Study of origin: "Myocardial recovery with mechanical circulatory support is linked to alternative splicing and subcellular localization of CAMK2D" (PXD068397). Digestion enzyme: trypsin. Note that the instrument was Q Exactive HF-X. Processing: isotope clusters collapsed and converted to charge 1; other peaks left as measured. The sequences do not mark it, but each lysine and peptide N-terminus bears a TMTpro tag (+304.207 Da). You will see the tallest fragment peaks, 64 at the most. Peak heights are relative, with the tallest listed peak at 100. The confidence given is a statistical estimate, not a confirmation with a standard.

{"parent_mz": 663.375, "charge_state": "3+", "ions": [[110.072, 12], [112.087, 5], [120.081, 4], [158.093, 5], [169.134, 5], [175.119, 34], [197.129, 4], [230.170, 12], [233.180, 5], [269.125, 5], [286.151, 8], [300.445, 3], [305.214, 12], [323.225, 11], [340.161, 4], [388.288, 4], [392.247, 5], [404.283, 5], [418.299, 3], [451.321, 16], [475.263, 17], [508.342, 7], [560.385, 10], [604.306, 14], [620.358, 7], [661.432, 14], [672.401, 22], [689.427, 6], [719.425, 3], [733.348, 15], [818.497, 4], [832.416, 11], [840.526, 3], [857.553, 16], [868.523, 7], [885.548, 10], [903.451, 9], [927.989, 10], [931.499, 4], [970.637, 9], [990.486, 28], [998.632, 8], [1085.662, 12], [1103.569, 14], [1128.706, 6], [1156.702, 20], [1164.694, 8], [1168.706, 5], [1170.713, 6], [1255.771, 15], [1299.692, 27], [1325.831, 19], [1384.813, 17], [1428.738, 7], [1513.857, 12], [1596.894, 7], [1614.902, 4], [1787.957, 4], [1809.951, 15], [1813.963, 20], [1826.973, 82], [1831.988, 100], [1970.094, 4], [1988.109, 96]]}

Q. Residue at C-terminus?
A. Residue: arginine (R).

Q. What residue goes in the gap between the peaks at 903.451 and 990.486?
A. The observed gap, 87.035, agrees with the residue mass of serine (S), 87.032.

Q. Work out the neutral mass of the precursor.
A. 1987.103 Da = 3 × (m/z − 1.00728).

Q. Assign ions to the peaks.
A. 175.119 y1 | 475.263 y4 | 604.306 y5 | 733.348 y6 | 832.416 y7 | 903.451 y8 | 990.486 y9 | 1103.569 y10 | 1299.692 y12 | 1428.738 y13 | 404.283 b1 | 560.385 b2 | 689.427 b3 | 885.548 b5 | 998.632 b6 | 1085.662 b7 | 1156.702 b8 | 1255.771 b9 | 1384.813 b10 | 1513.857 b11 | 1614.902 b12 | 158.093 y1-NH3 | 286.151 y2-NH3 | 672.401 b3-NH3 | 868.523 b5-NH3 | 1596.894 b12-H2O | 661.432 a3 | 857.553 a5 | 970.637 a6 | 1128.706 a8 | 1988.109 precursor | 169.134 PV-CO internal | 197.129 PV internal | 112.087 imm. R-NH3 | 305.214 whole tag

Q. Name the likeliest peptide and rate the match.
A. VREPVISAVEQ[Deamidated]TAQR
Confidence in the match: 99%

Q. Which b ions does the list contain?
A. b1, b2, b3, b5, b6, b7, b8, b9, b10, b11 and b12.